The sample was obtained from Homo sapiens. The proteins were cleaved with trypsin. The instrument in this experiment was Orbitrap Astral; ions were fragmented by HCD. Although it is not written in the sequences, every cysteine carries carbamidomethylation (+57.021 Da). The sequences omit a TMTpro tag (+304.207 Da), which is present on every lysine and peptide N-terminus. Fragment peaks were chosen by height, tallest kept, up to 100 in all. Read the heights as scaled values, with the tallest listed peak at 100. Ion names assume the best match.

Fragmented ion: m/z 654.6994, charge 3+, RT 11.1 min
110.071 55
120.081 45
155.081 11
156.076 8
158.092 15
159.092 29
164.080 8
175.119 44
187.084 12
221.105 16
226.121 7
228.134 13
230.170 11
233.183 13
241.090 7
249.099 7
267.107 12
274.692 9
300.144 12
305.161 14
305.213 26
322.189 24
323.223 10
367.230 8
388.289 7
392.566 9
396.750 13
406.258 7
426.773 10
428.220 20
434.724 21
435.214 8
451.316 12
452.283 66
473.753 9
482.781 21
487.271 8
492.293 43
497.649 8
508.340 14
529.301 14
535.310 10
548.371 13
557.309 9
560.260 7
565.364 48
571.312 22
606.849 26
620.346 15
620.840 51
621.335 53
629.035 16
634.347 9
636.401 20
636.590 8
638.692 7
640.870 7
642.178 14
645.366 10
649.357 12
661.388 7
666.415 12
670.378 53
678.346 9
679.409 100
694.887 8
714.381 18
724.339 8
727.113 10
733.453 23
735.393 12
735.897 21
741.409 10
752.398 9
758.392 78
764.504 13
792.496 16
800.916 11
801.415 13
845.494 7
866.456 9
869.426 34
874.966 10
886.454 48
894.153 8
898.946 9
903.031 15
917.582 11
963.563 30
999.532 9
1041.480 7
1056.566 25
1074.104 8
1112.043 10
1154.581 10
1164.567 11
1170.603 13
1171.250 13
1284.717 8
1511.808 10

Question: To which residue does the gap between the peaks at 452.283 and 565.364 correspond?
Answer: Peak-to-peak difference 113.081; matches leucine or isoleucine (L/I), residue mass 113.084.

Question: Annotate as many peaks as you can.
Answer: 175.119 y1, 322.189 y2, 492.293 y4, 621.335 y5, 758.392 y6, 886.454 y7, 999.532 y8, 1056.566 y9, 1170.603 y10, 452.283 b1, 565.364 b2, 679.409 b3, 792.496 b4, 963.563 b6, 735.897 b10++, 158.092 y1-NH3, 305.161 y2-NH3, 869.426 y7-NH3, 434.724 y7-H2O++, 435.214 y7-NH3++, 661.388 b3-H2O, 764.504 a4, 228.134 IN internal, 249.099 HE-H2O internal, 267.107 HE internal, 110.071 imm. H, 120.081 imm. F, 305.213 tag ion

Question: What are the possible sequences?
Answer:
1) FINLNGLQHEGIFR - confident, 99%